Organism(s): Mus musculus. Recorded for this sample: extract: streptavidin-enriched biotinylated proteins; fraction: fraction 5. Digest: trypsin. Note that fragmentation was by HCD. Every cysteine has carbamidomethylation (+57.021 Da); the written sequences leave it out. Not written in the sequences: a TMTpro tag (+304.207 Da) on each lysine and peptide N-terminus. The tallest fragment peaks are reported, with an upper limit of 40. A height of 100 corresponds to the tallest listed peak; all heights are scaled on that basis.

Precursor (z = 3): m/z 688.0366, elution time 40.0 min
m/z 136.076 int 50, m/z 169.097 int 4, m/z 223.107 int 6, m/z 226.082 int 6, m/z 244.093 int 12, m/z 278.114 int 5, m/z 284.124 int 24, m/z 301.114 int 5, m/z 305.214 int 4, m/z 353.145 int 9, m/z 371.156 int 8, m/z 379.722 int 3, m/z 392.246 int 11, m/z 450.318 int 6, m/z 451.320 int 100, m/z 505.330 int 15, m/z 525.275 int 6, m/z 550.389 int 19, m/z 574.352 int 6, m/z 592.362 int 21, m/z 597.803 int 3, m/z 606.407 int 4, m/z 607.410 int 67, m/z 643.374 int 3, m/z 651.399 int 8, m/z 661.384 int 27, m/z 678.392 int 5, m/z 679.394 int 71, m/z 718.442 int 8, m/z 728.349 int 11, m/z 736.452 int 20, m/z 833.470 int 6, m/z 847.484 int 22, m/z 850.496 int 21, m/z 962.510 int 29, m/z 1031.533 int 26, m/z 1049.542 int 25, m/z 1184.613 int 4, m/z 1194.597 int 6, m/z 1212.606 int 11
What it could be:
1. SISSPADSYNEGVK (confidence 99%)
Modifications: only the fixed ones
Chemical formula: C77[13C]14H146N18[15N]4O31
Monoisotopic mass: 2061.0875 Da
Error: +0.2 ppm
Share of listed intensity explained: 92%
Protein: Focal adhesion kinase 1 (Ptk2, P34152)
Residues: 890-903
Taxon: Mus musculus
Cleavage: one end was not made by the enzyme
Order not shown by the fragments: P5-A6
Fragment assignments:
451.320	y1
550.389	y2
607.410	y3
736.452	y4
850.496	y5
392.246	b1
505.330	b2
592.362	b3
679.394	b4
847.484	b6
962.510	b7
1049.542	b8
1212.606	b9
718.442	y4-H2O
833.470	y5-NH3
574.352	b3-H2O
661.384	b4-H2O
1031.533	b8-H2O
1194.597	b9-H2O
651.399	a4
1184.613	a9
169.097	PA internal
226.082	NE-H2O internal
244.093	NE internal
278.114	YN internal
284.124	PAD internal
301.114	NEG internal
371.156	SPAD internal
136.076	immonium Y
305.214	whole tag